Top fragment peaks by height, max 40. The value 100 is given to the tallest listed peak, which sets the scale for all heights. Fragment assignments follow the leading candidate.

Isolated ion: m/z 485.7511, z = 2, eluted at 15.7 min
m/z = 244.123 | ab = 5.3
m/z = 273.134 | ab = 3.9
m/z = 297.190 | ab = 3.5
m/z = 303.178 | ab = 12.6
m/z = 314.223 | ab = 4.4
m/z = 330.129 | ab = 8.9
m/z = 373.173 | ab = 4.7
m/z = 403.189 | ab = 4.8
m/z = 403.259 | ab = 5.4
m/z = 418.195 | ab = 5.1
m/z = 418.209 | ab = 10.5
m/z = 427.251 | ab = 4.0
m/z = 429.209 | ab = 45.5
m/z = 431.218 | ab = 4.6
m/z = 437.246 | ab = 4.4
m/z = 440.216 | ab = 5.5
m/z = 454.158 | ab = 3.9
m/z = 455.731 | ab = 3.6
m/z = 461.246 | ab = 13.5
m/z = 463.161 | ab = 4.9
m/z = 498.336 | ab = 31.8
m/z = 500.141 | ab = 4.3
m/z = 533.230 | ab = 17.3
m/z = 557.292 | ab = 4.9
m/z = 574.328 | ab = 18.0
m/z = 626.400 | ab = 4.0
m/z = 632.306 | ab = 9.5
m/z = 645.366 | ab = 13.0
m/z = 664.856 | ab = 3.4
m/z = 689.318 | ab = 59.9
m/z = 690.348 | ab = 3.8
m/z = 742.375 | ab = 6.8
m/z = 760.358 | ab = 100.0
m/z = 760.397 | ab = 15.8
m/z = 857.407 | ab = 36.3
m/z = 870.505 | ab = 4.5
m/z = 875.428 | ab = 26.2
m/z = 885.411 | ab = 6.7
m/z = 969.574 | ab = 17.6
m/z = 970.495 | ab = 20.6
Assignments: 303.18 [y(3) +GAR] | 418.21 [y(4) +D] | 533.23 [y(5) +D] | 632.31 [y(6) +V] | 689.32 [y(7) +G] | 760.36 [y(8) +A] | 857.41 [y(9) +P] | 429.21 [y(9)^2+] | 970.50 [precursor] | 330.13 [internal VDD] | 440.22 [internal PAGVD]
ID: IPAGVDDGAR
Estimated confidence: 0.99
Modified residues: none
Chemical formula: C40H67N13O15
Monoisotopic mass: 969.4880 Da
Error: -0.3 ppm
Organism: Caulobacter vibrioides
Stretches of unproven order: G8-R10

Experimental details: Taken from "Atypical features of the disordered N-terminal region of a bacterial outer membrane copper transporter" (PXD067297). Derived from Caulobacter vibrioides NA1000. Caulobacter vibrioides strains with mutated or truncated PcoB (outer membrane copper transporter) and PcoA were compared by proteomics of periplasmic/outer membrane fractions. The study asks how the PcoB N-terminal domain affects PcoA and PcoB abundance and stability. Experimental condition: strain: NA1000; medium: PYE. For digestion, trypsin was used. MS used: timsTOF Pro.